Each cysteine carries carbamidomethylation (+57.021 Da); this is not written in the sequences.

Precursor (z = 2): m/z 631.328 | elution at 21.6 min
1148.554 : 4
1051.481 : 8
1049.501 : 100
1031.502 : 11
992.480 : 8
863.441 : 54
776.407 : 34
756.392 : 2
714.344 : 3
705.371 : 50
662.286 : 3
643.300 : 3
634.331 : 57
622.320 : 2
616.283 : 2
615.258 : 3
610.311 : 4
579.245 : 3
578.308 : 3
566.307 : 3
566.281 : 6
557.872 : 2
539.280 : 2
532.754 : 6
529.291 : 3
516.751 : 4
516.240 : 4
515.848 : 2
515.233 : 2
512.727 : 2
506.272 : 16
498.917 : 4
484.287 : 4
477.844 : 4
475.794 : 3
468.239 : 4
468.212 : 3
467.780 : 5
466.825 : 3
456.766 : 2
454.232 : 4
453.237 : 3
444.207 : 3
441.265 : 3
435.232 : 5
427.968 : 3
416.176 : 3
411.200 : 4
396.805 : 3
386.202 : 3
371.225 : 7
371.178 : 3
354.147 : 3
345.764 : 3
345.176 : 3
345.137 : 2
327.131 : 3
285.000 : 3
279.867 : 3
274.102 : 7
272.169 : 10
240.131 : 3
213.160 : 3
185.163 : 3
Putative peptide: IVGESAAGAAYPR (prob. 99%)
Chemical formula: C55H88N16O18
Explained intensity: 74%
Bonds covered: 10 of 12
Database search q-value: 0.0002
Precursor neutral mass: 1260.641 Da
Residues whose order the peaks leave open: G8-A9, P12-R13
Fragment ions: 1049.50 -> y11, 634.33 -> y6, 863.44 -> y9, 705.37 -> y7, 776.41 -> y8, 506.27 -> y4, 1031.50 -> y11-H2O, 272.17 -> y2, 992.48 -> y10, 274.10 -> GES internal, 566.28 -> y12-NH3 2+, 435.23 -> y3, 1148.55 -> y12, 516.75 -> y11-NH3 2+, 516.24 -> y11-H2O 2+, 468.24 -> b5-H2O, 610.31 -> b7-H2O, 185.16 -> a2, 213.16 -> b2, 539.28 -> b6-H2O, 622.32 -> precursor-H2O 2+, 756.39 -> b9

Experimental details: Organism: Caulobacter vibrioides NA1000. The sample: strain: NA1000; medium: PYE. Peptides were produced with trypsin as the protease. Which instrument? timsTOF Pro.